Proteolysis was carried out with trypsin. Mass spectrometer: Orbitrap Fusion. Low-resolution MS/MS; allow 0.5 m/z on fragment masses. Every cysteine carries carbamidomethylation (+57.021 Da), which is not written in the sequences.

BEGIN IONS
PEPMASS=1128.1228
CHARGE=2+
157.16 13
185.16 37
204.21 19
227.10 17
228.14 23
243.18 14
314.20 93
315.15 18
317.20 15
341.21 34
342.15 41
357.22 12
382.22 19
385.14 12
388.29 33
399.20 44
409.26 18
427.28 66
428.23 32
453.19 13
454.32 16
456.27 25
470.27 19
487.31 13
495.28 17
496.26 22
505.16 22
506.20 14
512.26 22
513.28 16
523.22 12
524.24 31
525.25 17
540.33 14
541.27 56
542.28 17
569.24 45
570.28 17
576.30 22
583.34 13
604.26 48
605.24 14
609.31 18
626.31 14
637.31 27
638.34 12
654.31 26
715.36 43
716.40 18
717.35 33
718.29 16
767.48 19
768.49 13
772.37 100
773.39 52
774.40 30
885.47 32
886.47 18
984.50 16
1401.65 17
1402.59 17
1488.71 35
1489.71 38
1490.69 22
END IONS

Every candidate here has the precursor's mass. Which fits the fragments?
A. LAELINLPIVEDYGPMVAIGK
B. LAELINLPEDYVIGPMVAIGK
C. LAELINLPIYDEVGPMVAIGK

LAELINLPEDYVIGPMVAIGK, listed as B. The b and y ions that match come to 13 for A, 15 for B and 13 for C.

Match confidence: confident
Matched peaks: 772.37 is y8 | 314.20 is b3 | 427.28 is b4 | 773.39 is y8 isotope | 399.20 is a4 | 715.36 is y7 | 1489.71 is y14 isotope | 185.16 is b2 | 1488.71 is y14 | 388.29 is y4 | 885.47 is y9 | 637.31 is b6-NH3 | 654.31 is b6 | 512.26 is a5 | 204.21 is y2 | 470.27 is y5-NH3 | 767.48 is b7 | 886.47 is y9 isotope | 716.40 is y7 isotope | 409.26 is b4-H2O | 984.50 is y10 | 317.20 is y3 | 540.33 is b5 | 626.31 is a6 | 157.16 is a2 | 487.31 is y5 | 523.22 is b5-NH3 | 638.34 is b6-NH3 isotope